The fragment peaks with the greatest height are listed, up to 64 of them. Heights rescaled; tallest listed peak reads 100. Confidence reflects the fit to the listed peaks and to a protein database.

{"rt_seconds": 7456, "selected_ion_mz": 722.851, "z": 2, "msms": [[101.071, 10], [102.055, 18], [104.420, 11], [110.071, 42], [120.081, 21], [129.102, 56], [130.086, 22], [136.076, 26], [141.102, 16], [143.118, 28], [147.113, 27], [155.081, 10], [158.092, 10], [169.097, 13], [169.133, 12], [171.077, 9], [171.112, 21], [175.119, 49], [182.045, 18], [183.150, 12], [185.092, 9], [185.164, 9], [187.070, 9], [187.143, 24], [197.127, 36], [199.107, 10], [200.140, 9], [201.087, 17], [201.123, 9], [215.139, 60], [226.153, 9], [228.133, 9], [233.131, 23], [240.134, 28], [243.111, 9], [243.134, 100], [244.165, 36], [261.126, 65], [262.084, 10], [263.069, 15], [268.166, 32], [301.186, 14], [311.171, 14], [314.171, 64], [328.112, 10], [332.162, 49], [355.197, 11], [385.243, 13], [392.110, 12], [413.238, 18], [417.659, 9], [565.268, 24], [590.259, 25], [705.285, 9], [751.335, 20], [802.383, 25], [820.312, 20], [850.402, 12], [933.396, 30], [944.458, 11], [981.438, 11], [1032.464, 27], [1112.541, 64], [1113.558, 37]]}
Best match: LEAVVIDDGC[Carbamidomethyl]EPK 99%
Calculated monoisotopic mass: 1443.6915 Da | Explained intensity: 37% | Bond coverage: 9 of 12 | Source protein: Leucine-, isoleucine-, valine-, threonine-, and alanine-binding protein (braC, A0ABR4RJI8) | Position in protein: 72-84 | Organism: Bordetella bronchiseptica
Fragment assignments:
102.055  imm(E)
129.102  y1-H2O
130.086  y1-NH3
147.113  y1
215.139  a2
226.153  y2-H2O
243.134  b2
244.165  y2
314.171  b3
355.197  y3-H2O
385.243  a4
413.238  b4
590.259  y5
705.285  y6
820.312  y7
933.396  y8
1032.464  y9

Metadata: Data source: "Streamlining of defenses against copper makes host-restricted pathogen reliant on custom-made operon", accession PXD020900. Sample from Bordetella bronchiseptica. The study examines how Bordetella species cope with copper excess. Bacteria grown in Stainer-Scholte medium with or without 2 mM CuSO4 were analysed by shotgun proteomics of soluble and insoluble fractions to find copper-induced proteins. The sample: material: cells; medium: Stainer-Scholte medium. Cleaved with trypsin. Note that the instrument was Q Exactive.